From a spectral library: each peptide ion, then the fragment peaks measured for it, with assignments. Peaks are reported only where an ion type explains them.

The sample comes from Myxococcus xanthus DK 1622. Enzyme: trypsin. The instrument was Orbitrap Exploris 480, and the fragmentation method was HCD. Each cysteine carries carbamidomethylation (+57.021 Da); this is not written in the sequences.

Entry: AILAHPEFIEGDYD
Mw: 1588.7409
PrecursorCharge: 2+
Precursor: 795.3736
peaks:
279.098 12 [y2-H2O]
284.089 16 [EGD-H2O internal]
297.108 60 [y2]
298.213 6 [b3]
302.099 15 [EGD internal]
336.121 7 [GDY internal]
451.149 7 [y4-H2O]
478.315 18 [a5]
506.309 35 [b5]
598.202 7 [y5]
732.409 11 [b7]
851.483 8 [a8]
879.471 38 [b8]
964.565 6 [a9]
992.558 47 [b9]
1121.603 33 [b10]
1178.623 10 [b11]
1293.647 100 [b12]
1405.633 5 [y12]
Confidence: high, 90%

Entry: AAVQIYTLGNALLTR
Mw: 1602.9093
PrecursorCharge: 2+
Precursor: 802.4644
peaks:
276.167 6 [y2]
299.173 6 [AVQ internal]
341.218 3 [VQI internal]
342.213 4 [a4]
370.209 26 [b4]
389.253 7 [y3]
405.215 3 [QIY internal]
455.299 6 [a5]
466.270 3 [b5-NH3]
483.294 15 [b5]
502.336 4 [y4]
573.370 3 [y5]
646.353 4 [b6]
672.886 9 [y12-H2O++]
687.419 9 [y6]
729.390 3 [b7-H2O]
744.436 53 [y7]
747.406 3 [b7]
857.517 23 [y8]
958.567 44 [y9]
1102.582 2 [b11]
1103.613 5 [y10-H2O]
1104.598 2 [y10-NH3]
1121.630 100 [y10]
1216.699 2 [y11-H2O]
1234.716 36 [y11]
1345.759 4 [y12-NH3]
1362.770 12 [y12]
Confidence: very high, 99%